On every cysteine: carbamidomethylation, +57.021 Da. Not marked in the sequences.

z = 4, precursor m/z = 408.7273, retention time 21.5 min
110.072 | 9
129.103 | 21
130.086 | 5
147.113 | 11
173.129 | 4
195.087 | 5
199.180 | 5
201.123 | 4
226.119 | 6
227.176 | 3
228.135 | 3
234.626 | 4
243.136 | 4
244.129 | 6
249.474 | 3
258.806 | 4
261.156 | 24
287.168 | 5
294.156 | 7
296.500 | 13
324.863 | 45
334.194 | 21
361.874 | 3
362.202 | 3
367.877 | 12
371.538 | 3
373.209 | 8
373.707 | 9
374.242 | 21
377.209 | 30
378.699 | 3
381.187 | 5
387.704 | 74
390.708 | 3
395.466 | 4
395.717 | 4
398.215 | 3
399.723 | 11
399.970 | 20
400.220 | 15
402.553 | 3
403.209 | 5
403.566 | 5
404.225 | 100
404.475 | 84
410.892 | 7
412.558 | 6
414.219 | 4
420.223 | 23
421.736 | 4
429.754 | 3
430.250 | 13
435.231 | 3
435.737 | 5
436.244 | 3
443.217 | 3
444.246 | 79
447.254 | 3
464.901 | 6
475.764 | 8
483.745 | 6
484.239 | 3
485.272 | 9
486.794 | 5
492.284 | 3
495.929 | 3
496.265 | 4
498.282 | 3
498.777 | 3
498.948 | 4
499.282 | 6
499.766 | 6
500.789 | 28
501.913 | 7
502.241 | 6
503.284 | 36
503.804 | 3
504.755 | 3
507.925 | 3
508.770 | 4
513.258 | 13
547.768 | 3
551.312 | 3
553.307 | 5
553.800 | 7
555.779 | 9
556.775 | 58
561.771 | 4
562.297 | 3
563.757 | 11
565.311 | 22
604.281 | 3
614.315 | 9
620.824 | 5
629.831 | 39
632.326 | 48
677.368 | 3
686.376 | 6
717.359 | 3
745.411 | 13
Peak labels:
147.113	y1+
261.156	y2+
374.242	y3+
503.284	y4+
632.326	y5+
745.411	y6+
373.209	y6++
429.754	y7++
498.282	y8++
498.948	y13+++
195.087	b2+
294.156	b3+
381.187	b4+
387.704	b7++
258.806	b7+++
444.246	b8++
296.500	b8+++
500.789	b9++
334.194	b9+++
565.311	b10++
377.209	b10+++
629.831	b11++
420.223	b11+++
686.376	b12++
495.929	b13+++
129.103	y1-H2O+
130.086	y1-NH3+
244.129	y2-NH3+
485.272	y4-H2O+
614.315	y5-H2O+
553.307	y9-H2O++
553.800	y9-NH3++
378.699	b7-H2O++
435.737	b8-NH3++
620.824	b11-H2O++
677.368	b12-H2O++
404.225	prec-H2O++++
404.475	prec-NH3++++
199.180	internal-LL-CO
227.176	internal-LL
228.135	internal-IN
243.136	internal-LE
110.072	imm(H)
496.265	b13+++ isotope
499.282	y13+++ isotope
Candidate sequences:
1. HGVSKQHLLEEINK (confident)
Calculated mass: 1630.8791 Da | Intensity explained: 68% | Measured neutral mass: 1630.880 Da | Residues the ladder does not order: K5-Q6

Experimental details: Experimental condition: run type: standard. The peptide ions were fragmented by HCD. The peptides are synthetic standards.